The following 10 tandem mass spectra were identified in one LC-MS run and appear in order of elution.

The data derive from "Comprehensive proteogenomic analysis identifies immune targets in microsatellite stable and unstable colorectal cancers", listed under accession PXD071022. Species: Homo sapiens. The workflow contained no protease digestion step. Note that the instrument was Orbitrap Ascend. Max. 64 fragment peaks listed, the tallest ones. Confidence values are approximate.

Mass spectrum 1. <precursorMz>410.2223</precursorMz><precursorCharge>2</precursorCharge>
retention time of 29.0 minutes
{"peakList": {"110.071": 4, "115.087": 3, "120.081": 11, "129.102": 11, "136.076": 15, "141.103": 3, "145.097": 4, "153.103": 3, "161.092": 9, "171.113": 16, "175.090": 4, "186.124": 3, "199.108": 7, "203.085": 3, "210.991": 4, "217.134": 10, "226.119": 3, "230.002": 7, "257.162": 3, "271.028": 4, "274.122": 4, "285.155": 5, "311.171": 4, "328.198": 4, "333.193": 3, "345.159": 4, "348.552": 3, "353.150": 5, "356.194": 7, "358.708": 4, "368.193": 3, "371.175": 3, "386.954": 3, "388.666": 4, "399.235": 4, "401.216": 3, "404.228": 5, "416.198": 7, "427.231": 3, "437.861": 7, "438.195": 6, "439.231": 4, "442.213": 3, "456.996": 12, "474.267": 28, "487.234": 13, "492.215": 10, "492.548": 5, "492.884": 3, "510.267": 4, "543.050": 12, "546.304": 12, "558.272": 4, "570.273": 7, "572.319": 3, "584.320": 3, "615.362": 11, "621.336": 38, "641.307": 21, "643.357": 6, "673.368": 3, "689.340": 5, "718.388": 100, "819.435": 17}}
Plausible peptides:
- TPFGKAAAG (0.98)
Modifications: none; Elemental formula: C37H58N10O11; Taxon: Homo sapiens
Identified fragments: 718.388: y8+; 621.336: y7+; 474.267: y6+; 819.435: parent+; 171.113: a2+; 120.081: immonium F; 199.108: b2+; 404.228: internal FGKA; 311.171: y7++; 328.198: internal GKAA; 673.368: b7+; 333.193: internal FGK; 572.319: internal PFGKAA; 401.216: parent-H2O++; 257.162: internal GKA; 584.320: b6-H2O+

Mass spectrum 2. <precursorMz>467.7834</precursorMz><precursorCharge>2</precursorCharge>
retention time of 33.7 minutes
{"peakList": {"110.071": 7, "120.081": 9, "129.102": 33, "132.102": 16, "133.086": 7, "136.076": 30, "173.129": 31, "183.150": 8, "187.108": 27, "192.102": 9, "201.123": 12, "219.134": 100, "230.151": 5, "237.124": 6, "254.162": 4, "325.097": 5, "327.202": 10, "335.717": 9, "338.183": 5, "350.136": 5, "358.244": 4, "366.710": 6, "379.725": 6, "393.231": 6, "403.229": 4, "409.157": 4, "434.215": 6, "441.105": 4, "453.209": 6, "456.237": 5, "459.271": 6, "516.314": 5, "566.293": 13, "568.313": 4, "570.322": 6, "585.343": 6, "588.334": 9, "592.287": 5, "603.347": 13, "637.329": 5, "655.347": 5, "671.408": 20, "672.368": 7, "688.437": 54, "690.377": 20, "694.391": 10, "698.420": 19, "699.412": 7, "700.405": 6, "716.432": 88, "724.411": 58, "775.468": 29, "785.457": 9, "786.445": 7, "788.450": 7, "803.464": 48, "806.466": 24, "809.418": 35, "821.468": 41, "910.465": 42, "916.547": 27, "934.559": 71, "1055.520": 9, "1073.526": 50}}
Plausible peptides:
- KTKASSISL (0.99)
Modifications: none; Elemental formula: C40H75N11O14; Taxon: Homo sapiens
Identified fragments: 219.134: y2+; 716.432: b7+; 934.559: parent+; 688.437: a7+; 803.464: b8+; 775.468: a8+; 806.466: y8+; 698.420: b7-H2O+; 132.102: y1+; 603.347: b6+; 201.123: y2-H2O+; 785.457: b8-H2O+; 788.450: y8-H2O+; 459.271: parent-NH3++; 393.231: b8-H2O++; 230.151: b2+; 516.314: b5+; 358.244: b3+

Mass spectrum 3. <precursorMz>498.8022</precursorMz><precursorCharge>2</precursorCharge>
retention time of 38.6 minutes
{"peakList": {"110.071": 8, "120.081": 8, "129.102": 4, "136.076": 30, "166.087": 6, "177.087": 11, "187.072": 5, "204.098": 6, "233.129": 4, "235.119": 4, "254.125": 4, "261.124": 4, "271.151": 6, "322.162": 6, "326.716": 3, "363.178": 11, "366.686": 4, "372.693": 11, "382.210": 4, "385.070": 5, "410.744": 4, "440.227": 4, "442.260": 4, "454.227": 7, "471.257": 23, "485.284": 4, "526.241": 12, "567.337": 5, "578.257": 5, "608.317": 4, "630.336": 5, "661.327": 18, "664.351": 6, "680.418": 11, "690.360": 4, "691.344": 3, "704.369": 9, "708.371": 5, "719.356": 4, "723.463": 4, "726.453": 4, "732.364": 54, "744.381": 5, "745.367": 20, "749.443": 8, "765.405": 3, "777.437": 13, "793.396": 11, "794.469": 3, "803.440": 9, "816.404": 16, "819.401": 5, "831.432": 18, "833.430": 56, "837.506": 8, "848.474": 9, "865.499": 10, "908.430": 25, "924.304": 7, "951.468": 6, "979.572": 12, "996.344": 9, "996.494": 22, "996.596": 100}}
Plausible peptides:
- NRPKALNAL (0.90)
Modifications: none; Elemental formula: C43H77N15O12; Taxon: Homo sapiens
Identified fragments: 996.596: parent+; 777.437: b7-NH3+; 680.418: b6+; 865.499: b8+; 848.474: b8-NH3+; 837.506: a8+; 271.151: b2+; 567.337: b5+; 254.125: b2-NH3+; 726.453: y7+; 794.469: b7+

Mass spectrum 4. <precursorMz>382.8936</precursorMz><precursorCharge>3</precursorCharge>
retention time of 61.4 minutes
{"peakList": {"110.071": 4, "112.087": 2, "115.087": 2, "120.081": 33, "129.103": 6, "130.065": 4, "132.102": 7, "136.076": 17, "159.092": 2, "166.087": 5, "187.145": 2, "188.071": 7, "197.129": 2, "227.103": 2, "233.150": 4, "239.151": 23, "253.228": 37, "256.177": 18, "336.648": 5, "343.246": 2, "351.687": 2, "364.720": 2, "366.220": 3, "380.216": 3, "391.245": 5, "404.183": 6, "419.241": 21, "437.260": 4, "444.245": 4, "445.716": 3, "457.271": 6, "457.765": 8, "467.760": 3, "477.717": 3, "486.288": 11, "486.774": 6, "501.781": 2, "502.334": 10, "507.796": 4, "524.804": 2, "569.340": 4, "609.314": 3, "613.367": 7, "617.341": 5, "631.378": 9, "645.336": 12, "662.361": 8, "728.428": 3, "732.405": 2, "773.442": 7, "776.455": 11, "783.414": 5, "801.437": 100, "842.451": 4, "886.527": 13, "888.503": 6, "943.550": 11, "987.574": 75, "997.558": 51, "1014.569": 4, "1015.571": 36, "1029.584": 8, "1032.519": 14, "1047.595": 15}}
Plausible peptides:
- VRYPERITI (0.99)
Modifications: none; Elemental formula: C52H87N15O14; Taxon: Homo sapiens
Identified fragments: 801.437: b6+; 987.574: a8+; 997.558: b8-H2O+; 1015.571: b8+; 120.081: b2-NH3++; 239.151: b2-NH3+; 419.241: b3+; 256.177: b2+; 136.076: immonium Y; 1047.595: y8+; 645.336: b5+; 502.334: y4+; 631.378: y5+; 457.765: b7++; 1029.584: y8-H2O+; 132.102: y1+; 773.442: a6+; 613.367: y5-H2O+; 391.245: a3+; 617.341: a5+; 233.150: y2+; 728.428: y6+; 364.720: y6++; 227.103: internal PE; 112.087: immonium R-NH3

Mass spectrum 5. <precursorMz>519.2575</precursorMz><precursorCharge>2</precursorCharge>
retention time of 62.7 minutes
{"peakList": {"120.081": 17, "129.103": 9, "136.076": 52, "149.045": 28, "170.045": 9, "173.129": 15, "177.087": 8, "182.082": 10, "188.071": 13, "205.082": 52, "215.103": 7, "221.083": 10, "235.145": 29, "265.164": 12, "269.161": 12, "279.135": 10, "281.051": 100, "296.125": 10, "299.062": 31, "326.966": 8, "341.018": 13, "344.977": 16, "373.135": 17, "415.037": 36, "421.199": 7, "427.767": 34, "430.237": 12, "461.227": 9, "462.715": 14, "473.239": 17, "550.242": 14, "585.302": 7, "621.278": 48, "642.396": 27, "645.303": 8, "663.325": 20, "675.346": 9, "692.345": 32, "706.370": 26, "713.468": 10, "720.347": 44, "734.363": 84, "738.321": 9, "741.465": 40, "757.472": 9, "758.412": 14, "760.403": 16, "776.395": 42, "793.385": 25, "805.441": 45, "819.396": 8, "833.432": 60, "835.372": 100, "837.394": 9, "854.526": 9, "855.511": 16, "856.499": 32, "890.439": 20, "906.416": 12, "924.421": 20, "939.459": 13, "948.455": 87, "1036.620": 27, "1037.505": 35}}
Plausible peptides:
- LPWHEAVDA (0.99)
Modifications: none; Elemental formula: C48H68N12O14; Taxon: Homo sapiens
Identified fragments: 948.455: b8+; 734.363: b6+; 833.432: b7+; 205.082: y2+; 621.278: internal PWHEA; 805.441: a7+; 720.347: internal PWHEAV; 1037.505: parent+; 706.370: a6+; 924.421: y8+; 663.325: b5+; 462.715: y8++; 550.242: internal PWHE; 906.416: y8-H2O+; 421.199: internal PWH

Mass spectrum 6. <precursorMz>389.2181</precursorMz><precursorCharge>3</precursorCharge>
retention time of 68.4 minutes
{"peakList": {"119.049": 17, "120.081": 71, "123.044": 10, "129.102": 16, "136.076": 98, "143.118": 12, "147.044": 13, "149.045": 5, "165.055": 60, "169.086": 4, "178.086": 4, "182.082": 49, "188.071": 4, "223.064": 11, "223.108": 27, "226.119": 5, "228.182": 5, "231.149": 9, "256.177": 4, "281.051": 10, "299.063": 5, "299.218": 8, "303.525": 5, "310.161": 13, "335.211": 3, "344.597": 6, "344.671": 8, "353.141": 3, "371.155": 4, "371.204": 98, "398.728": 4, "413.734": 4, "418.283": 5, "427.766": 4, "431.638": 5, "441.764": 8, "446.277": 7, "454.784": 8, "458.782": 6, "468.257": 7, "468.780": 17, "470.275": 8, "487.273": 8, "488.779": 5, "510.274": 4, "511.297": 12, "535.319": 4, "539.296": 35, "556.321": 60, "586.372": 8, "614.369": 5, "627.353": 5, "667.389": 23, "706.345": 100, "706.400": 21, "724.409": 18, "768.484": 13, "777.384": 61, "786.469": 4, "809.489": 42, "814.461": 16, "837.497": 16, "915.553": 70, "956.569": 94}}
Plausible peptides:
- RVDPAKGLFY (0.99)
Modifications: none; Elemental formula: C55H84N14O14; Taxon: Homo sapiens
Identified fragments: 371.204: b3+; 136.076: immonium Y; 120.081: b2-NH3++; 182.082: y1+; 539.296: b5+; 667.389: b6+; 706.400: b7-H2O+; 724.409: b7+; 837.497: b8+; 511.297: a5+; 446.277: internal KGLF; 468.257: b4+; 627.353: y5+; 614.369: internal PAKGLF; 228.182: a2+; 226.119: b4-NH3++; 256.177: b2+

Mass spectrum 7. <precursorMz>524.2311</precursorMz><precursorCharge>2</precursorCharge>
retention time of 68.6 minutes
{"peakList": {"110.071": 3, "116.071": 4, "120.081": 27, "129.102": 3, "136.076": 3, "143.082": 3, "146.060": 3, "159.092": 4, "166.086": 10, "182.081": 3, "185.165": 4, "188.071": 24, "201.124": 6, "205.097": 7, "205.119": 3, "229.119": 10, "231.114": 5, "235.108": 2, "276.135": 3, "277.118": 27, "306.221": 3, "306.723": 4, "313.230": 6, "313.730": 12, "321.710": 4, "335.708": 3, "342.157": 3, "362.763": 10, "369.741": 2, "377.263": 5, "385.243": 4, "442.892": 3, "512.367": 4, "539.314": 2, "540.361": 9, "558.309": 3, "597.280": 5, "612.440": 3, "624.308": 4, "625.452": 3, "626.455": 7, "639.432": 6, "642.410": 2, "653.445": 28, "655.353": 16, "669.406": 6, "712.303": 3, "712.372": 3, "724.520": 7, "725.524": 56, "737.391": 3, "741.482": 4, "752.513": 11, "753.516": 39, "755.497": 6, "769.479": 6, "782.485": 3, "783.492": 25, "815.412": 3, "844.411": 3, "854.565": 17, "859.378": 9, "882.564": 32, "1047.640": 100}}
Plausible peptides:
- STFDSPAHW (0.90)
Modifications: none; Elemental formula: C48H62N12O15; Taxon: Homo sapiens
Identified fragments: 120.081: immonium F; 859.378: y7+; 205.097: y1+; 597.280: y5+; 159.092: immonium W; 110.071: immonium H; 712.303: y6+; 342.157: y2+

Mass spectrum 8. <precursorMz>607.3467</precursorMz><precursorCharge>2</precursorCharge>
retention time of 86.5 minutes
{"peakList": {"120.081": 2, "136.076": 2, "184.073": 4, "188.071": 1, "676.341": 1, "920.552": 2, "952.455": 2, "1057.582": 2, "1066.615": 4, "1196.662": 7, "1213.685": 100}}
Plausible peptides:
- RYLLFARQF (0.90)
Modifications: none; Elemental formula: C59H88N16O12; Taxon: Homo sapiens
Identified fragments: 1213.685: parent+; 136.076: immonium Y; 1057.582: y8+; 920.552: b7+; 120.081: immonium F

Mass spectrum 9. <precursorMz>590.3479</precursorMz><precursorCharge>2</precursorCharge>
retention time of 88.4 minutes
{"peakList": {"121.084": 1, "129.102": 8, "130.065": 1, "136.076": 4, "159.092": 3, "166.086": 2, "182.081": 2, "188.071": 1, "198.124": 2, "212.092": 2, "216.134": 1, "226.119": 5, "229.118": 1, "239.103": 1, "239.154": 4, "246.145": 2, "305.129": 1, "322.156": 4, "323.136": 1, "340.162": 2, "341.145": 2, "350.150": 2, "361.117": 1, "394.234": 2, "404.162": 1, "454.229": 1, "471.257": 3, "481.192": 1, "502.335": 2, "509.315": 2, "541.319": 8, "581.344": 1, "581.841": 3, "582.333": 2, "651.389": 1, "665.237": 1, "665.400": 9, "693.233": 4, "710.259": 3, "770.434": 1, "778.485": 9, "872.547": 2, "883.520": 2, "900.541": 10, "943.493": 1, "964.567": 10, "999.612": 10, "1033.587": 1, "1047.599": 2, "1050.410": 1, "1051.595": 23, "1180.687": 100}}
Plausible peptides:
- KSWLYLRTL (0.99)
Modifications: none; Elemental formula: C57H90N14O13; Taxon: Homo sapiens
Identified fragments: 1051.595: y8+; 964.567: y7+; 778.485: y6+; 665.400: y5+; 136.076: immonium Y; 159.092: immonium W; 581.841: parent-NH3++; 502.335: y4+; 198.124: b2-H2O+; 216.134: b2+; 581.344: parent-H2O++; 1033.587: y8-H2O+

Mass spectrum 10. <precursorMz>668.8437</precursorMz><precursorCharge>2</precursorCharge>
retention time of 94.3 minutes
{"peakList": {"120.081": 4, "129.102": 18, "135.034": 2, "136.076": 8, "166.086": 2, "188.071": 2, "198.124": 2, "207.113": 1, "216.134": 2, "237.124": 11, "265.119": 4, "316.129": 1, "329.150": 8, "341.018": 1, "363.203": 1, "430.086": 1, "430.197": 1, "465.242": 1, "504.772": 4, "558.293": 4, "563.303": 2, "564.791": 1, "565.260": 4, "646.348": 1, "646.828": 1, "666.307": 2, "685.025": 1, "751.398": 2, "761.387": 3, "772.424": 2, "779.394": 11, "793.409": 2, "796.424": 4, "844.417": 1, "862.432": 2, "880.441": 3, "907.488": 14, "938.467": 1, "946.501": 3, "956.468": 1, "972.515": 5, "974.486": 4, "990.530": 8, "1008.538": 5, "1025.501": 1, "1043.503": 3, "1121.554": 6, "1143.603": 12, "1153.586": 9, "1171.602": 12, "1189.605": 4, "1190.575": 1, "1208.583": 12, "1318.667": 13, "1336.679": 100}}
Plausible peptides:
- KSFSDTLKTYF (0.99)
Modifications: none; Elemental formula: C63H93N13O19; Taxon: Homo sapiens
Identified fragments: 1336.679: parent+; 907.488: b8+; 1143.603: a10+; 1208.583: y10+; 1171.602: b10+; 779.394: b7+; 1153.586: b10-H2O+; 990.530: b9-H2O+; 329.150: y2+; 136.076: immonium Y; 1121.554: y9+; 1008.538: b9+; 565.260: b5+; 558.293: y4+; 974.486: y8+; 120.081: immonium F; 504.772: b9++; 761.387: b7-H2O+; 216.134: b2+; 772.424: y6+; 166.086: y1+; 666.307: b6+; 198.124: b2-H2O+; 751.398: a7+; 1190.575: y10-H2O+; 430.197: y3+; 956.468: y8-H2O+; 363.203: b3+